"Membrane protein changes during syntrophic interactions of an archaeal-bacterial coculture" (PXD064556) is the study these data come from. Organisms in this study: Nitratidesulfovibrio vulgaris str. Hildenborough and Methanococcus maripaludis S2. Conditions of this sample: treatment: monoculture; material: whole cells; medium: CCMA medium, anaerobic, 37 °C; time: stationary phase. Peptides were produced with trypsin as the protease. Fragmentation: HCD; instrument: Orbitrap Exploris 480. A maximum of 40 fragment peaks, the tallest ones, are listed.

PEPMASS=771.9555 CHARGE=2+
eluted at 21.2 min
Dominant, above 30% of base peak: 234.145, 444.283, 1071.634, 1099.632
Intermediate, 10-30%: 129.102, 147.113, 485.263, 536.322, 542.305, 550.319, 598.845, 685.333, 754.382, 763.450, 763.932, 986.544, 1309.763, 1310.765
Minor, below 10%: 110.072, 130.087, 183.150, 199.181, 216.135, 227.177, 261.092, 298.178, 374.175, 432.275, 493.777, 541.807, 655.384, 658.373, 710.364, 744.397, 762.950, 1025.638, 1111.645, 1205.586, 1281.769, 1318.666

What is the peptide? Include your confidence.
RFKPELTNIPISK
Probability correct: 99%

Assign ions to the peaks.
129.102	y1-H2O
130.087	y1-NH3
147.113	y1
216.135	y2-H2O
234.145	y2
298.178	int PIS
432.275	b3
444.283	y4
485.263	b8-NH3++
493.777	b8++
541.807	b9-NH3++
550.319	b9++
598.845	b10++
655.384	b11++
658.373	b5
762.950	precursor-H2O++
763.450	precursor-NH3++
986.544	b8
1071.634	a9
1099.632	b9
1111.645	y10
1281.769	a11
1309.763	b11
1310.765	b11 13C

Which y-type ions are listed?
y1, y2, y4 and y10.